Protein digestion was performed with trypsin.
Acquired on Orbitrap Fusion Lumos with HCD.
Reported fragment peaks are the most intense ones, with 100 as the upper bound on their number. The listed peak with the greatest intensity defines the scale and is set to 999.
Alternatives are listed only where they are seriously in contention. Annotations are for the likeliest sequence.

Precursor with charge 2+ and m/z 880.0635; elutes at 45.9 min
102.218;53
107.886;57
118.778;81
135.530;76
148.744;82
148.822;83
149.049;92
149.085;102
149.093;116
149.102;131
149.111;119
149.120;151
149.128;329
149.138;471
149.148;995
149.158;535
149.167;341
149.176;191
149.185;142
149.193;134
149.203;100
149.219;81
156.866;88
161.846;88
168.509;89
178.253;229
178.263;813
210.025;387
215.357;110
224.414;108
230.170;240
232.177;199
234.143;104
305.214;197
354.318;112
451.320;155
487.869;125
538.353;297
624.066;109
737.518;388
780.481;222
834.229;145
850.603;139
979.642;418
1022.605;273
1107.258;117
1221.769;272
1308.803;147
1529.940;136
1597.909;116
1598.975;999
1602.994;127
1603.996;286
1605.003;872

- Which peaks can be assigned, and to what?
  451.320 -> y1 +K(+304.21) | 538.353 -> y2 +S | 780.481 -> y4 +LE | 1022.605 -> y6 +LE | 737.518 -> b1 +(+304.21)-K(+304.21) | 850.603 -> b2 +L | 979.642 -> b3 +E | 1221.769 -> b5 +LE | 1308.803 -> b6 +S | 305.214 -> cleaved tag

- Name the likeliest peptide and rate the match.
  (+304.21)-K(+304.21)LELESK(+304.21)
Match confidence: strong, 90%

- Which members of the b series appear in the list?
  b1, b2, b3, b5 and b6.